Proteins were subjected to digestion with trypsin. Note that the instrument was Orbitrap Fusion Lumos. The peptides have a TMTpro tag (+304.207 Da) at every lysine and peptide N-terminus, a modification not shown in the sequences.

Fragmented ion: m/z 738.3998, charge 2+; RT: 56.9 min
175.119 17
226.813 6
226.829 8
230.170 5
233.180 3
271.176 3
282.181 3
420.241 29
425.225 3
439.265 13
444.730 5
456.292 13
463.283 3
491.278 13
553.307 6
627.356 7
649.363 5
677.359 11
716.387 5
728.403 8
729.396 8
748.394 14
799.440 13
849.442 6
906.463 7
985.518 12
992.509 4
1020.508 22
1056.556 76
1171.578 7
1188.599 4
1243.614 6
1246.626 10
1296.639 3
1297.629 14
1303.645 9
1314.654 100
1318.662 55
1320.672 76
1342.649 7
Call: DAWATGNPALR
Confidence: 99%
Molecular formula: C59[13C]7H103N17[15N]2O19
Mass error: -0.2 ppm
Cleavages seen: 9 of 10
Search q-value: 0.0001
Observed mass: 1474.785 Da
Peaks accounted for:
y(1): 175.119
y(2)-NH3: 271.176
internal-PAL: 282.181
b(1): 420.241
y(4)-NH3: 439.265
y(4): 456.292
a(2): 463.283
b(2): 491.278
y(5)-NH3: 553.307
y(6): 627.356
a(3): 649.363
b(3): 677.359
y(7): 728.403
precursor-H2O^2: 729.396
b(4): 748.394
y(8): 799.440
b(5): 849.442
b(6): 906.463
y(9): 985.518
a(7): 992.509
b(7): 1020.508
y(10): 1056.556
b(9)-NH3: 1171.578
b(9): 1188.599